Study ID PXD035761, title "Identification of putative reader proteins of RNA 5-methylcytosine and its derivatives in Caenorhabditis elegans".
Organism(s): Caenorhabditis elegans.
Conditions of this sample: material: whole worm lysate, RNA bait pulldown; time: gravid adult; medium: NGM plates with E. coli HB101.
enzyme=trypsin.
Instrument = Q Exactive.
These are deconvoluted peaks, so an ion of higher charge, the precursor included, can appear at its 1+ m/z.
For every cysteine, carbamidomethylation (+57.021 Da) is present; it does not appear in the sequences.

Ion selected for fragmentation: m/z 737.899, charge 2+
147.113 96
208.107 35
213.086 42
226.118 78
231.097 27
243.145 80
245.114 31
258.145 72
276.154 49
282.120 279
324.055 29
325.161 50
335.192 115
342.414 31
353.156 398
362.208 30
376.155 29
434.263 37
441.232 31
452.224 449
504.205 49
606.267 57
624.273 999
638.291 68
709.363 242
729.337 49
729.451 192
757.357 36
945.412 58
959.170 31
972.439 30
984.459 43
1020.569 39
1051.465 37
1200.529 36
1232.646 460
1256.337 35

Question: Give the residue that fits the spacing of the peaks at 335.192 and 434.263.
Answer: Taking the difference yields 99.071, in agreement with valine (V), residue mass 99.068.

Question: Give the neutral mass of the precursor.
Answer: First m/z − 1.00728, then × 2: 1473.783 Da.

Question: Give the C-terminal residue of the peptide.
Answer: Lysine (K).

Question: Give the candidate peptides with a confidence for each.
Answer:
  KNPDYQPVVVSTK, 0.99

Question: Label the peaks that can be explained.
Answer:
147.113,y1
335.192,y3
434.263,y4
729.451,y7
1020.569,y9
1232.646,y11
243.145,b2
226.118,b2-NH3
504.205,int PDYQ

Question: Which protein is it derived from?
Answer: 26S proteasome non-ATPase regulatory subunit 2 (rpn-1, Q9GZH5), residues 968 to 980.

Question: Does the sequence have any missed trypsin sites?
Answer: The chain stayed uncut after K1, which makes 1.

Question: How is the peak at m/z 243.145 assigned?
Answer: The identity of the m/z 243.145 peak is b2: the first 2 residues (KN), charge 1+.